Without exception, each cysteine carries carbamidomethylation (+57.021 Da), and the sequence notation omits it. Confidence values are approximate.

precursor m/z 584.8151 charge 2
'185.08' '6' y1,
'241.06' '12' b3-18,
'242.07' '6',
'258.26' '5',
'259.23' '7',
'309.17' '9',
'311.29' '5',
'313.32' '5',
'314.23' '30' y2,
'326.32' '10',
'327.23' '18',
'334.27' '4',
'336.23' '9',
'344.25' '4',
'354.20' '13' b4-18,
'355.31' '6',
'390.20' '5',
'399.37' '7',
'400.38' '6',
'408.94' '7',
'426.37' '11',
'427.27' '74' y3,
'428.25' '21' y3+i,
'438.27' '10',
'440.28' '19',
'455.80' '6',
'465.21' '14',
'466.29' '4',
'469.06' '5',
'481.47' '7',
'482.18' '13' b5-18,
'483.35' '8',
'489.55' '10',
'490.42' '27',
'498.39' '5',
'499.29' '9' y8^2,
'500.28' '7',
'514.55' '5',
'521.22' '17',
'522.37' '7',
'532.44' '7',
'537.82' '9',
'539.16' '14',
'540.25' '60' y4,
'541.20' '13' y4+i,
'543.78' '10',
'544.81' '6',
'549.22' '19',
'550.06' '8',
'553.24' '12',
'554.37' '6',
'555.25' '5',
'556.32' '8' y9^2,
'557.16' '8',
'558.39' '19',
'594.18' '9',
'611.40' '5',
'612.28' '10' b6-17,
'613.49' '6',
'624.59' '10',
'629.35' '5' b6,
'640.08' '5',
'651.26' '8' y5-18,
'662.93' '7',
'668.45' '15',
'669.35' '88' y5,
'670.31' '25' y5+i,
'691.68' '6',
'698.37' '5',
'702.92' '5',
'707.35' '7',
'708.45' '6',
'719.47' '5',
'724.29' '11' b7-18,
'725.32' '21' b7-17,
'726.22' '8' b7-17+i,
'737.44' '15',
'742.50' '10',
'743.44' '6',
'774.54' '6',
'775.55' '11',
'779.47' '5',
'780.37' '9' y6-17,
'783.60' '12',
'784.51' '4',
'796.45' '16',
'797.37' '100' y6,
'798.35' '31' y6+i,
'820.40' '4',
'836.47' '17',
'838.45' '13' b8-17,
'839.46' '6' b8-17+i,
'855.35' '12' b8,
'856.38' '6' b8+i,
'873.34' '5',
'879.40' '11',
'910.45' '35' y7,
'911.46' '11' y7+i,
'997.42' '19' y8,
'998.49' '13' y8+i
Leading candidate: GNSLQEILER[Label:13C(6)15N(4)]
Confidence in the match: confident
Molecular formula: C42[13C]6H83N11[15N]4O18; Error: +2.8 ppm; Backbone bonds with an ion: 9 of 9; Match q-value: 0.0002; Protein match: Vigilin (HDLBP, Q00341); Protein positions: 315-324; Organism: Homo sapiens; Neutral mass: 1167.616 Da

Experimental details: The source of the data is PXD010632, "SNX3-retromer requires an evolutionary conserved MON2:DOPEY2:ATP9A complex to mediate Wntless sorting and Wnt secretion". The biological material was derived from Homo sapiens. Conditions of this sample: strain: RPE-1; material: cell lysate; extract: GFP nanotrap immunoprecipitation; silac channels: GFP (light), GFP-SNX3 (medium), GFP-SNX12 (heavy). Peptides were generated by digestion with trypsin. MS instrument: LTQ Orbitrap Velos | fragmentation: CID. Fragments were measured at unit resolution, so match them within 0.5 m/z.